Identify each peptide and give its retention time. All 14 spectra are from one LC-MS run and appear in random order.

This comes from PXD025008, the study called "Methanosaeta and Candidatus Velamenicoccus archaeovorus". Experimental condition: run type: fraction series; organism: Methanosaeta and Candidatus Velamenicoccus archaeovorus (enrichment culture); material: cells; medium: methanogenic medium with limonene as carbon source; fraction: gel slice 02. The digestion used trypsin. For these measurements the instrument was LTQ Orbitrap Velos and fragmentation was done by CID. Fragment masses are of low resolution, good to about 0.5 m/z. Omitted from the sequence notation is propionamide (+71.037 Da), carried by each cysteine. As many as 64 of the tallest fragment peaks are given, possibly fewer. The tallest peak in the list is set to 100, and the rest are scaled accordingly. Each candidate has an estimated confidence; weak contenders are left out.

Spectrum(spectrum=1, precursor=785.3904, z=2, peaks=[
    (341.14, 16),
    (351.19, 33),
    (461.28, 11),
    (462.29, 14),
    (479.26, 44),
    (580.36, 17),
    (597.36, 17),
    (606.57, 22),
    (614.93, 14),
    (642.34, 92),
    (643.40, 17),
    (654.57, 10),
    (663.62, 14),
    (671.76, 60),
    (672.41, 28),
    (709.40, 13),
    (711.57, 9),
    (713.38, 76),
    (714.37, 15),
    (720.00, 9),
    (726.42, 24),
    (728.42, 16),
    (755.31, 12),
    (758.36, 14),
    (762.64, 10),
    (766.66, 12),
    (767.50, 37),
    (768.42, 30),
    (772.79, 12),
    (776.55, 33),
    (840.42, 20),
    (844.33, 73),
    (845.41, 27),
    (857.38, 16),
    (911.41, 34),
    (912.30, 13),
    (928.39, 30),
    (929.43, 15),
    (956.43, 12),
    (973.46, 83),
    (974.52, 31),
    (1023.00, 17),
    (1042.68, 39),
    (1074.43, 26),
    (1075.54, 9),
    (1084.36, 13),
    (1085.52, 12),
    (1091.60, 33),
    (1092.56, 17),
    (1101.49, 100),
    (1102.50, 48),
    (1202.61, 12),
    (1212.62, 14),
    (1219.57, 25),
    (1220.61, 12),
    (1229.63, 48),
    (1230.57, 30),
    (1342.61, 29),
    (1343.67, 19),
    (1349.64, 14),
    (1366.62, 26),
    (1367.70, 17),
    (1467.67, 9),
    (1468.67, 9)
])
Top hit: LNLQQEMAYQFGK 99%
Explained peaks:
* 1101.49 = y9
* 642.34 = y5
* 973.46 = y8
* 713.38 = y6
* 844.33 = y7
* 671.76 = y11²⁺
* 1102.50 = y9 13C
* 1229.63 = y10
* 479.26 = y4
* 911.41 = b8-NH3
* 1091.60 = b9
* 776.55 = parent-H2O²⁺
* 351.19 = y3
* 974.52 = y8 13C
* 1230.57 = y10 13C
* 928.39 = b8
* 1342.61 = y11
* 845.41 = y7 13C
* 1366.62 = b11
* 1074.43 = b9-NH3
* 1219.57 = b10
* 726.42 = b6
* 840.42 = b7-NH3
* 1343.67 = y11 13C
* 1367.70 = b11 13C
* 643.40 = y5 13C
* 580.36 = b5-NH3
* 597.36 = b5
* 1092.56 = b9 13C
* 857.38 = b7
* 341.14 = b3
* 714.37 = y6 13C
* 929.43 = b8 13C
* 462.29 = y4-NH3
* 1349.64 = b11-NH3
* 912.30 = b8-NH3 13C
* 709.40 = b6-NH3
* 1220.61 = b10 13C
* 1202.61 = b10-NH3
* 956.43 = y8-NH3
* 461.28 = y4-H2O
* 1075.54 = b9-NH3 13C
Eluted at 55.2 min

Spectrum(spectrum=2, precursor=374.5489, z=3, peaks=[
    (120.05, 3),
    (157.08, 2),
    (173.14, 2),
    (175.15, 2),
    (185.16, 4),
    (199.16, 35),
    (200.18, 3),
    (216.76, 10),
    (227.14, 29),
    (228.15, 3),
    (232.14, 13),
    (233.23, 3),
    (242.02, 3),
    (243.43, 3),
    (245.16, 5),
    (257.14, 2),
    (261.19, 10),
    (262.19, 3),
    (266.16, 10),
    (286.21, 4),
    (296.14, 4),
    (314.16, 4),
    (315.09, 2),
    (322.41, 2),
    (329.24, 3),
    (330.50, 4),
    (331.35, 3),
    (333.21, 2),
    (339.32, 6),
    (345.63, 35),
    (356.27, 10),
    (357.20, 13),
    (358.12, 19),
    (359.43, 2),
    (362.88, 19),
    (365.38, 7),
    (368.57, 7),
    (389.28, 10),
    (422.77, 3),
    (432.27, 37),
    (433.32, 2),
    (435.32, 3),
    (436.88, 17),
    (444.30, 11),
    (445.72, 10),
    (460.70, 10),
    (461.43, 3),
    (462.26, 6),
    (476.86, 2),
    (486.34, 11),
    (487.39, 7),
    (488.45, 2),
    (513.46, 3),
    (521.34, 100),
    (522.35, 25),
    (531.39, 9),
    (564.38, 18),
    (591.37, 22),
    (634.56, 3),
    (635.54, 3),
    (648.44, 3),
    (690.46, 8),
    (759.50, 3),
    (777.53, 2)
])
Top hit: KSDIFVSLGR 99%
Explained peaks:
* 432.27 = y4
* 199.16 = b2-NH3
* 345.63 = b6²⁺
* 591.37 = b5
* 436.88 = b8-H2O²⁺
* 232.14 = y2
* 444.30 = b4
* 216.76 = y4²⁺
* 389.28 = b7²⁺
* 445.72 = b8²⁺
* 266.16 = y5²⁺
* 531.39 = y5
* 690.46 = b6
* 314.16 = b3-NH3
* 120.05 = imm F
* 759.50 = b7-H2O
* 175.15 = y1
* 433.32 = y4 13C
* 777.53 = b7
Eluted at 38.8 min

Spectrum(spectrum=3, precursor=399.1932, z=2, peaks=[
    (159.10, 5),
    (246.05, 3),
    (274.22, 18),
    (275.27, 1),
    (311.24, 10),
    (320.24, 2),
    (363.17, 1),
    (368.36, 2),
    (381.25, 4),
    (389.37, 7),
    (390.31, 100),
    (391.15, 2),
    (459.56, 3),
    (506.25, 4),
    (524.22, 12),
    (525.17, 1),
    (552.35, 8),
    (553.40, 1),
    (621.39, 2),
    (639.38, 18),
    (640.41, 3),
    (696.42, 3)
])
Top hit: TGSYDVR 99%
Explained peaks:
* 390.31 = parent-H2O²⁺
* 639.38 = y5
* 274.22 = y2
* 524.22 = b5
* 311.24 = y5-H2O²⁺
* 552.35 = y4
* 389.37 = y3
* 159.10 = b2
* 506.25 = b5-H2O
* 381.25 = a4
* 640.41 = y5 13C
* 696.42 = y6
* 246.05 = b3
* 320.24 = y5²⁺
* 621.39 = y5-H2O
* 525.17 = b5 13C
* 553.40 = y4 13C
Eluted at 13.4 min

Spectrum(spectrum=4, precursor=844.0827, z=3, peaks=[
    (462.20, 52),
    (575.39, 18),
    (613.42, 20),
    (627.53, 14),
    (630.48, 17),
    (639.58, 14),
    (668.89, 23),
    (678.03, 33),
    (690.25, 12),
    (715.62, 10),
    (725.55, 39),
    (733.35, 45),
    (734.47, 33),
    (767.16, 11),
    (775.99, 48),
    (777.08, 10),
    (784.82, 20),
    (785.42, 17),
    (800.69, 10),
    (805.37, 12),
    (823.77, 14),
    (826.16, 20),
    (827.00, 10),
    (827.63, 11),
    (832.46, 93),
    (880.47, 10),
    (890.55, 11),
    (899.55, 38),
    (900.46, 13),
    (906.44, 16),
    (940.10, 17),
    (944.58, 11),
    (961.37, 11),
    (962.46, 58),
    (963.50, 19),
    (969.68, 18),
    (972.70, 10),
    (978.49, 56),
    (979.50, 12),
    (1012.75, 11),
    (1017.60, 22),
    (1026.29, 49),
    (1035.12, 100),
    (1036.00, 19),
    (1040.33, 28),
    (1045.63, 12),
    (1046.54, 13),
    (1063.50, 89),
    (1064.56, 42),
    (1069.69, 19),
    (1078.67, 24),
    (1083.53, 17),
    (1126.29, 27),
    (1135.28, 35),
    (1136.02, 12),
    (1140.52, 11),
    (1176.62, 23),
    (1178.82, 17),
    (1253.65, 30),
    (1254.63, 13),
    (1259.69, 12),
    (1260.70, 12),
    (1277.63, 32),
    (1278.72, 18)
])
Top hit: M(ox)KVDSLDYDGITLTNDGTISLSR 99%
Explained peaks:
* 1035.12 = b19²⁺
* 1063.50 = y10
* 962.46 = y9
* 978.49 = b18²⁺
* 462.20 = y4
* 775.99 = b14-H2O²⁺
* 733.35 = y7
* 1064.56 = y10 13C
* 725.55 = b13-H2O²⁺
* 899.55 = b16²⁺
* 1135.28 = b21²⁺
* 678.03 = b12²⁺
* 1277.63 = y12
* 1253.65 = b11
* 1078.67 = y20²⁺ or b20²⁺
* 1176.62 = y11
* 668.89 = b12-H2O²⁺
* 784.82 = b14²⁺
* 963.50 = y9 13C
* 1069.69 = b20-H2O²⁺ or y20-H2O²⁺
* 575.39 = y5
* 1278.72 = y12 13C
* 1178.82 = b22²⁺
* 1083.53 = b9
* 639.58 = y12²⁺
* 627.53 = b11²⁺
* 1254.63 = b11 13C
* 690.25 = b6
* 805.37 = b7
* 890.55 = b16-H2O²⁺
* 1140.52 = b10
Eluted at 61.2 min

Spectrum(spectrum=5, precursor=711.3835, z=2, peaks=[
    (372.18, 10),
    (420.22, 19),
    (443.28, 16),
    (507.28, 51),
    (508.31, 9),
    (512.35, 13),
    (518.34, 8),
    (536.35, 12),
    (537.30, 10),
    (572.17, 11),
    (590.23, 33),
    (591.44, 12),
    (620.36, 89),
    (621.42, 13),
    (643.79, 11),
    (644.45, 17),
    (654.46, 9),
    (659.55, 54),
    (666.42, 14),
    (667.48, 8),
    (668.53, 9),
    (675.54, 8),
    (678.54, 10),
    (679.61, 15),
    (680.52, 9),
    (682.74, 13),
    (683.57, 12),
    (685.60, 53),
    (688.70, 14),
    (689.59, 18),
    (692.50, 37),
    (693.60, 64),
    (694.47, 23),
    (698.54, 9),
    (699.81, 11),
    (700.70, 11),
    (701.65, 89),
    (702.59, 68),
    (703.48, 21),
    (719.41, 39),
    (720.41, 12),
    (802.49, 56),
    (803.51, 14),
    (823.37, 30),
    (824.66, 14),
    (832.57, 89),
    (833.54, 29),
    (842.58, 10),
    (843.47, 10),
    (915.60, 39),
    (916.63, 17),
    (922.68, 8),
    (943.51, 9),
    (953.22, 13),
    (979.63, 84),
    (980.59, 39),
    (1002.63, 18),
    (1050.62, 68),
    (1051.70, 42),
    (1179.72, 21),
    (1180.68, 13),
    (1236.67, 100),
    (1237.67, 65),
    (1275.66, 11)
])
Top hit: GKGEAFLVLSGSEK 99%
Explained peaks:
* 1236.67 = y12
* 620.36 = y6
* 832.57 = y8
* 979.63 = y9
* 1050.62 = y10
* 1237.67 = y12 13C
* 802.49 = b8
* 507.28 = y5
* 1051.70 = y10 13C
* 980.59 = y9 13C
* 719.41 = y7
* 915.60 = b9
* 590.23 = b6
* 833.54 = y8 13C
* 1179.72 = y11
* 420.22 = y4
* 1002.63 = b10
* 916.63 = b9 13C
* 443.28 = b5
* 803.51 = b8 13C
* 621.42 = y6 13C
* 1180.68 = y11 13C
* 720.41 = y7 13C
* 1275.66 = b13
* 372.18 = b4
* 508.31 = y5 13C
Eluted at 38.9 min

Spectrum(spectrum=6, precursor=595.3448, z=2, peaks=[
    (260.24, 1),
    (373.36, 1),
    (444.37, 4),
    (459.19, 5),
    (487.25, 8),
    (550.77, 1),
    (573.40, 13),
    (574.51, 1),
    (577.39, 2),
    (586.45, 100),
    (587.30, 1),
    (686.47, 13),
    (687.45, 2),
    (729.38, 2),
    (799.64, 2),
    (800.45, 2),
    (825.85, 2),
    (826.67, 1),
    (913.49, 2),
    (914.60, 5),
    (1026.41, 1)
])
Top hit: QFDLLEAILK 99%
Explained peaks:
* 586.45 = parent-H2O²⁺
* 686.47 = y6
* 573.40 = y5
* 487.25 = b4-NH3
* 914.60 = y8
* 444.37 = y4
* 913.49 = b8-NH3
* 687.45 = y6 13C
* 729.38 = b6-NH3
* 260.24 = y2
* 574.51 = y5 13C
* 373.36 = y3
Eluted at 75.2 min

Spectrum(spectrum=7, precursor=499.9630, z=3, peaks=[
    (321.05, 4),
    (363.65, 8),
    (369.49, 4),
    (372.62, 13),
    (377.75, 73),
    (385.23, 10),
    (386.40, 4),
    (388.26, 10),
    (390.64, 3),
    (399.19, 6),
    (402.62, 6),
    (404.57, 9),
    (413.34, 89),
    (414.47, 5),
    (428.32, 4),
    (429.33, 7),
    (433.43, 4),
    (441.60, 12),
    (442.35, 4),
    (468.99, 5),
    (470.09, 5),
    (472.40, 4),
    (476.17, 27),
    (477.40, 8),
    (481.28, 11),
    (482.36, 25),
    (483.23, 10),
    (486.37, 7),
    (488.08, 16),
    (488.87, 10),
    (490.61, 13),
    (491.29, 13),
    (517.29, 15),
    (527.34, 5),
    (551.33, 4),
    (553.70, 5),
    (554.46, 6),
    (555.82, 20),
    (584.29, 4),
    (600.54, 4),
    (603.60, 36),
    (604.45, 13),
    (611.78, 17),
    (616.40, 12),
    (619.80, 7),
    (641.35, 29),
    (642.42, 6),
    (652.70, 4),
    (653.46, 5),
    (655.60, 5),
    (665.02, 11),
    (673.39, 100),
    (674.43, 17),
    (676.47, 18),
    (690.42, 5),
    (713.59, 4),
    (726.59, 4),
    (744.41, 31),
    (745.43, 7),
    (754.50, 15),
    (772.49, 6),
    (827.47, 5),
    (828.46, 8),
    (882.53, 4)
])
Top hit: RTVAVNLAGVEGALK 99%
Explained peaks:
* 673.39 = y7
* 413.34 = b8²⁺
* 377.75 = b7²⁺
* 744.41 = y8
* 641.35 = b6
* 482.36 = b10-H2O²⁺
* 555.82 = b11²⁺
* 676.47 = b14²⁺
* 674.43 = y7 13C
* 517.29 = y5
* 754.50 = b7
* 491.29 = b10²⁺
* 372.62 = y8²⁺
* 616.40 = y6
* 388.26 = y4
* 619.80 = b13²⁺
* 486.37 = y10²⁺
* 429.33 = y9²⁺
* 745.43 = y8 13C
* 642.42 = b6 13C
* 527.34 = b5
* 428.32 = b4
* 882.53 = b9
* 584.29 = b12²⁺
Eluted at 44.3 min

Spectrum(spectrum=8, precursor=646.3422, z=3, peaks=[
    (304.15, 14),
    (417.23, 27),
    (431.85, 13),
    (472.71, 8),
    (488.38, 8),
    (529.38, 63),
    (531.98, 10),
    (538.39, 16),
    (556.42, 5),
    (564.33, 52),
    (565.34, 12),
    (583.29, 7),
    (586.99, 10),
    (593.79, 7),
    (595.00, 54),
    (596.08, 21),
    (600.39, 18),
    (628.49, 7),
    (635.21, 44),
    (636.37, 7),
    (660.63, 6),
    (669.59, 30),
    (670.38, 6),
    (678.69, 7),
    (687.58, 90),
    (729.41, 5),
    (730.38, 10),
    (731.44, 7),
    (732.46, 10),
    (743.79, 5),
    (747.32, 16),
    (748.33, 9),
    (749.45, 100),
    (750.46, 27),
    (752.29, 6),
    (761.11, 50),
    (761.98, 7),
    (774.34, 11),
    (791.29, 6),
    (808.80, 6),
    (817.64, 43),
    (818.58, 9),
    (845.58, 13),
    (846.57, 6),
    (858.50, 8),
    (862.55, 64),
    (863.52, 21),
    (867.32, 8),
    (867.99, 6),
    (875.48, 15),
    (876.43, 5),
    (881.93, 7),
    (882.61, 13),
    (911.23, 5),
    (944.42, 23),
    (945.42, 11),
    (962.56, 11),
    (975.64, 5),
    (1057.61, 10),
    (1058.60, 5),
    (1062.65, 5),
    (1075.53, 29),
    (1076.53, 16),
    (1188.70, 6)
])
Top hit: VSDANLFGASLINAFLER 99%
Explained peaks:
* 749.45 = y6
* 687.58 = b14²⁺
* 862.55 = y7
* 529.38 = b11-H2O²⁺
* 595.00 = b12²⁺
* 564.33 = y4
* 761.11 = b15²⁺
* 635.21 = y5
* 817.64 = b16²⁺
* 669.59 = y12²⁺
* 1075.53 = b11
* 417.23 = y3
* 750.46 = y6 13C
* 944.42 = b10-H2O
* 863.52 = y7 13C
* 600.39 = b6
* 747.32 = b7
* 1076.53 = b11 13C
* 538.39 = b11²⁺
* 875.48 = b9
* 304.15 = y2
* 431.85 = y7²⁺
* 565.34 = y4 13C
* 945.42 = b10-H2O 13C
* 962.56 = b10
* 730.38 = b7-NH3
* 586.99 = y11-H2O²⁺
* 531.98 = y9²⁺
* 732.46 = y6-NH3
* 748.33 = b7 13C
* 488.38 = y8²⁺
* 472.71 = b10-H2O²⁺
* 636.37 = y5 13C
* 881.93 = b17²⁺
* 583.29 = b6-NH3
* 1188.70 = b12
* 876.43 = b9 13C
* 1062.65 = y9
* 729.41 = b7-H2O
* 975.64 = y8
Eluted at 75.7 min

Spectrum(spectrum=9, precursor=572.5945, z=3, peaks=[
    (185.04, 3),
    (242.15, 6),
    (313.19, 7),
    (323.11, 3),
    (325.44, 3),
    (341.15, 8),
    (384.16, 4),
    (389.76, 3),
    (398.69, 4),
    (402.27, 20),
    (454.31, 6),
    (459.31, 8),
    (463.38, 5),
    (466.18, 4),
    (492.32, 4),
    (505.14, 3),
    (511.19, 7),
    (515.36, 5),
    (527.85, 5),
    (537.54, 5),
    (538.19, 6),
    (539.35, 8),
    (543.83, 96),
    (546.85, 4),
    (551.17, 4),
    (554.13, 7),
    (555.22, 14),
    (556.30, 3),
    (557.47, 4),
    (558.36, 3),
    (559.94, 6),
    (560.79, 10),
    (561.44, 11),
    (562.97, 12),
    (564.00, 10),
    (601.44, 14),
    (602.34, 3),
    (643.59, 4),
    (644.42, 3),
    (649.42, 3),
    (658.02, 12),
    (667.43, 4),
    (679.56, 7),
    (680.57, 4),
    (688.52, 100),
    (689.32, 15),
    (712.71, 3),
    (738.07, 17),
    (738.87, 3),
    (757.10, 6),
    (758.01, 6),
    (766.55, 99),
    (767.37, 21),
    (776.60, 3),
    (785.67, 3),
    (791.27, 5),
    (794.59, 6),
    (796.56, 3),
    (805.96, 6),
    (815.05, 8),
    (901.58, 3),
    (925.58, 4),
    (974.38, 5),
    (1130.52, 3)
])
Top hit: SPGVCFEEEQHPTGK 99%
Explained peaks:
* 688.52 = y11²⁺
* 766.55 = y13²⁺
* 543.83 = y14³⁺
* 402.27 = y4
* 738.07 = y12²⁺
* 601.44 = y10²⁺
* 658.02 = b11²⁺
* 815.05 = y14²⁺
* 341.15 = b4
* 459.31 = y11³⁺
* 539.35 = y5
* 242.15 = b3
* 463.38 = y8²⁺
* 515.36 = b5
* 527.85 = y9²⁺
* 791.27 = b7
* 398.69 = y7²⁺
* 667.43 = y6
* 925.58 = y8
* 796.56 = y7
* 185.04 = b2
Eluted at 26.9 min

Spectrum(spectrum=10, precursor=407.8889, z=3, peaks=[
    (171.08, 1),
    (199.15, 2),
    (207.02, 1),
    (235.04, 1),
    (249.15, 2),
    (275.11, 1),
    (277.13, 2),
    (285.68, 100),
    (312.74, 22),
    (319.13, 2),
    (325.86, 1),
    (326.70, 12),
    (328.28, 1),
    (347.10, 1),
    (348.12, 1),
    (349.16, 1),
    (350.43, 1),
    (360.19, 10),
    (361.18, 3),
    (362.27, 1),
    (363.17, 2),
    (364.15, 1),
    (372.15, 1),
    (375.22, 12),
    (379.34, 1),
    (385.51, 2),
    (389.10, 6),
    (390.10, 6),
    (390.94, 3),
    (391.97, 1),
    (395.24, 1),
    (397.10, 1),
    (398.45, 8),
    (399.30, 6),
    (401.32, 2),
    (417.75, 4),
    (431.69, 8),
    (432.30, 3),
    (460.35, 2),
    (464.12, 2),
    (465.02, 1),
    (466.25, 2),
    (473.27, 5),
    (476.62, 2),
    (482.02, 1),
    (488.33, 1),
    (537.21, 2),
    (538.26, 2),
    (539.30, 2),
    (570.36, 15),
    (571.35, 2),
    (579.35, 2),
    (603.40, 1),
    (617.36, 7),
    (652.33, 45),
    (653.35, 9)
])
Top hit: CHLGGIPLGQR 99%
Explained peaks:
* 285.68 = y5²⁺
* 652.33 = b6
* 570.36 = y5
* 375.22 = b7²⁺
* 326.70 = b6²⁺
* 360.19 = y3
* 653.35 = b6 13C
* 431.69 = b8²⁺
* 473.27 = y4
* 361.18 = y3 13C
* 464.12 = b4-H2O
* 571.35 = y5 13C
Eluted at 30.7 min

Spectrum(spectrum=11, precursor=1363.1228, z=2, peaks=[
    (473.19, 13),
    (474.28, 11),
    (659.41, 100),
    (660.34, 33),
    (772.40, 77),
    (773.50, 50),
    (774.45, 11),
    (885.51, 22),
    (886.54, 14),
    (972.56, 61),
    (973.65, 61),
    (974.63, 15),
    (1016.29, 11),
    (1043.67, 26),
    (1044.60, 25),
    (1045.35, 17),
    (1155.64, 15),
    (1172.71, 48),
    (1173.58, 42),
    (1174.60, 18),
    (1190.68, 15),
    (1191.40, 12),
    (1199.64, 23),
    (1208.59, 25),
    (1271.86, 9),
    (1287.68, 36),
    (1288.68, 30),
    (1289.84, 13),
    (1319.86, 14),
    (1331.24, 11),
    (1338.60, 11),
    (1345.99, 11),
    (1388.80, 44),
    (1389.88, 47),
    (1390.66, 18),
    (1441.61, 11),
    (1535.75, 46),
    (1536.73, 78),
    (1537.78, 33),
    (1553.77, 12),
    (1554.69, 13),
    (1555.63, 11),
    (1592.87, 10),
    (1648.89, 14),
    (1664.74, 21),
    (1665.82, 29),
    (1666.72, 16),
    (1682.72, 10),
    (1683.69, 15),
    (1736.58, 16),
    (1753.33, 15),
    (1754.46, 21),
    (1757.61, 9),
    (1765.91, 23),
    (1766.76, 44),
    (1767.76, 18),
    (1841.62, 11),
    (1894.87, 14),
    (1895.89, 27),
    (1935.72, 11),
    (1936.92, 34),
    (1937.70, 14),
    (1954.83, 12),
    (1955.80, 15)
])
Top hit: YFAGYNDETEFTDEASIIGEGQLR 99%
Explained peaks:
* 659.41 = y6
* 772.40 = y7
* 972.56 = y9
* 1172.71 = y11 or y21²⁺
* 1389.88 = y13 13C
* 1535.75 = y14
* 1388.80 = y13
* 1287.68 = y12
* 660.34 = y6 13C
* 1288.68 = y12 13C
* 1043.67 = y10
* 1765.91 = y16
* 885.51 = y8
* 1664.74 = y15 or b14-H2O
* 1155.64 = y11-NH3
* 1894.87 = y17
* 886.54 = y8 13C
* 473.19 = y4
* 1554.69 = b13 13C
* 1553.77 = b13
* 1682.72 = b14
Eluted at 67.7 min

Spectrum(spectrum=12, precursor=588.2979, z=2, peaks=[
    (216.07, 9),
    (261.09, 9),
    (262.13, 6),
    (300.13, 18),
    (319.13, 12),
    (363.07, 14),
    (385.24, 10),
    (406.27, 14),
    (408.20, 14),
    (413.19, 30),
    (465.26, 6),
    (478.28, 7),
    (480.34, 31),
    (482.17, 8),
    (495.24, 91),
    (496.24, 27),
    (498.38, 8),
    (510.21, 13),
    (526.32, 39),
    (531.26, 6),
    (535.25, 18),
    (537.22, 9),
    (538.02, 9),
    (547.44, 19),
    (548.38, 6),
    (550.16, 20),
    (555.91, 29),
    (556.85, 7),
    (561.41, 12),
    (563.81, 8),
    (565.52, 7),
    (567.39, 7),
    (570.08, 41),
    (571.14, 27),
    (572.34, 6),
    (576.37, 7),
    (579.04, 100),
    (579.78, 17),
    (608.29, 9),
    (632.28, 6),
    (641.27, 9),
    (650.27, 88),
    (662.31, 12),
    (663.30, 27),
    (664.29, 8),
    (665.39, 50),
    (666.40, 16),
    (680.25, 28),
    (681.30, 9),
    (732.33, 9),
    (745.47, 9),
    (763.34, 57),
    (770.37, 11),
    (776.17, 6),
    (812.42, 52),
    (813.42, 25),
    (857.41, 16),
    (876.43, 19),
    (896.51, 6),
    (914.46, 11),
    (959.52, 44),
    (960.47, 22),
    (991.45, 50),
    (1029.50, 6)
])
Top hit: AIDLLDESGSR 99%
Explained peaks:
* 579.04 = parent-H2O²⁺
* 650.27 = y6
* 763.34 = y7
* 991.45 = y9
* 526.32 = b5
* 413.19 = b4
* 876.43 = y8
* 300.13 = b3
* 535.25 = y5
* 857.41 = b8
* 406.27 = y4
* 319.13 = y3
* 770.37 = b7
* 914.46 = b9
* 385.24 = a4
* 641.27 = b6
* 896.51 = b9-H2O
* 632.28 = y6-H2O
* 262.13 = y2
Eluted at 43.7 min

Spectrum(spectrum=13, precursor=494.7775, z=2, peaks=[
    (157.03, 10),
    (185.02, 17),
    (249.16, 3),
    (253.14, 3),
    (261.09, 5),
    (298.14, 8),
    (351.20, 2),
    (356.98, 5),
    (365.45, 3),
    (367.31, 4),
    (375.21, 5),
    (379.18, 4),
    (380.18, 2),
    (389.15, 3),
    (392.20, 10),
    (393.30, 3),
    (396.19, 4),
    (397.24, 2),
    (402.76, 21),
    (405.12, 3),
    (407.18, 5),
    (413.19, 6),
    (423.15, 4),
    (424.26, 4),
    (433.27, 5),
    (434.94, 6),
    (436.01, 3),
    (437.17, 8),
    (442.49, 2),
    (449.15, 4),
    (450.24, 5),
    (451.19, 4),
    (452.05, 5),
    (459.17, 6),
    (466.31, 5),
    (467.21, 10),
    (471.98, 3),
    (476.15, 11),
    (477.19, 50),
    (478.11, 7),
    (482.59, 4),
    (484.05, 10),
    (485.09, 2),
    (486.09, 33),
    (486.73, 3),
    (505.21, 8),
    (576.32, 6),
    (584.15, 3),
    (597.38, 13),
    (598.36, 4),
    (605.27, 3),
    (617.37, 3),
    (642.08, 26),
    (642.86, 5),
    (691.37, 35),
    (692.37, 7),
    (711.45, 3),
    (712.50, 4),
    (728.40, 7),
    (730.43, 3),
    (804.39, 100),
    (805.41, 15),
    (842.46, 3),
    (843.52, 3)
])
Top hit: AILDALMNK 99%
Explained peaks:
* 804.39 = y7
* 691.37 = y6
* 486.09 = parent-H2O²⁺
* 402.76 = y7²⁺
* 185.02 = b2
* 805.41 = y7 13C
* 597.38 = b6
* 467.21 = b5-NH3
* 157.03 = a2
* 392.20 = y3
* 505.21 = y4
* 298.14 = b3
* 692.37 = y6 13C
* 728.40 = b7
* 576.32 = y5
* 413.19 = b4
* 261.09 = y2
* 466.31 = b5-H2O
* 598.36 = b6 13C
* 842.46 = b8
* 393.30 = y3 13C
Eluted at 56.5 min

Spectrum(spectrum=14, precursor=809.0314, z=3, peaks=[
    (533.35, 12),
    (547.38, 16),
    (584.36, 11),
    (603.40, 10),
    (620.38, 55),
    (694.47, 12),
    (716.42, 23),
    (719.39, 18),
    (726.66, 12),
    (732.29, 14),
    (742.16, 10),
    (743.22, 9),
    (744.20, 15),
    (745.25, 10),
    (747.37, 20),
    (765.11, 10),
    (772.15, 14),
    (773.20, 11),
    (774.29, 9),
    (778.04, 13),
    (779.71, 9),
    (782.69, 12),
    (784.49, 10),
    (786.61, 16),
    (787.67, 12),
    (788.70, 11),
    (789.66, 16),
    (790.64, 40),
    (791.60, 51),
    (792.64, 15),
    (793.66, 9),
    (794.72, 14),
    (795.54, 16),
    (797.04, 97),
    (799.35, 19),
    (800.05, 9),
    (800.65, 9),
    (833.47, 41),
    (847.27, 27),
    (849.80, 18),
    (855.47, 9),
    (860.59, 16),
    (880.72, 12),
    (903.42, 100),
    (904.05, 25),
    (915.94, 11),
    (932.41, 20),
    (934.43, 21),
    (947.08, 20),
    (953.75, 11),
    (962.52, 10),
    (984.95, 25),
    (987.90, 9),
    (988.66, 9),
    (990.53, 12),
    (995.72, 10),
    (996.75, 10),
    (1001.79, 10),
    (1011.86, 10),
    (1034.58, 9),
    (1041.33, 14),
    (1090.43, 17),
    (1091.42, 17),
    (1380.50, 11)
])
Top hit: INEDMLMDESSDIVNVSTEQR 99%
Explained peaks:
* 903.42 = b16²⁺
* 797.04 = b14²⁺
* 620.38 = y5
* 833.47 = y7
* 847.27 = b7
* 716.42 = b6
* 947.08 = b17²⁺
* 932.41 = y8
* 747.37 = b13²⁺
* 719.39 = y6
* 1091.42 = b9
* 732.29 = y13²⁺
* 533.35 = y4
* 1380.50 = b12
* 962.52 = b8
* 855.47 = y15²⁺
Eluted at 62.9 min